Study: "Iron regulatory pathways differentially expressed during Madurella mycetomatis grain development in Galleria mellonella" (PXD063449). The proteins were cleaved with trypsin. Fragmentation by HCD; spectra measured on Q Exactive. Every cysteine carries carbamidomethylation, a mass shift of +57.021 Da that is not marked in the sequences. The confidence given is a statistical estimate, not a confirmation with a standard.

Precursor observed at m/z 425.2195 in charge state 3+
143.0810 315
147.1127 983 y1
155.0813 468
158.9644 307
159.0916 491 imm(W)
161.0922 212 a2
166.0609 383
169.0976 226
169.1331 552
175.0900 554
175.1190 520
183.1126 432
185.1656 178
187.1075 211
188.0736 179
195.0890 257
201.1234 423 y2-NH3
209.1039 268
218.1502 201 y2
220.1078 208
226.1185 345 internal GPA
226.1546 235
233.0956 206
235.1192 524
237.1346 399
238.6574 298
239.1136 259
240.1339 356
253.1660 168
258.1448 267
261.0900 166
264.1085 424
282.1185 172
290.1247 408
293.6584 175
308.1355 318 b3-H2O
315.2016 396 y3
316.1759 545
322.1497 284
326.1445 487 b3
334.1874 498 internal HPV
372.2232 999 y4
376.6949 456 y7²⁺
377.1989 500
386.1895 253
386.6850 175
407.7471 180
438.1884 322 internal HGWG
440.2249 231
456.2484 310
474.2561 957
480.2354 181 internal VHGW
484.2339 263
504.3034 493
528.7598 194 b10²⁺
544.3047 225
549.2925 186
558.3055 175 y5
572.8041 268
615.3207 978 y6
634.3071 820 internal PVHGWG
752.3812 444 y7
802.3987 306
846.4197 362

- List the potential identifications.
  STHPVHGWGPAK
Est. probability: 99%

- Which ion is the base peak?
  Peak m/z 372.2232 -> y4: the last 4 residues (GPAK), charge 1+.

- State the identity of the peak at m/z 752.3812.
  m/z 752.3812: y7, the last 7 residues (HGWGPAK), charge 1+.

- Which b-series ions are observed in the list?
  b3 and b10.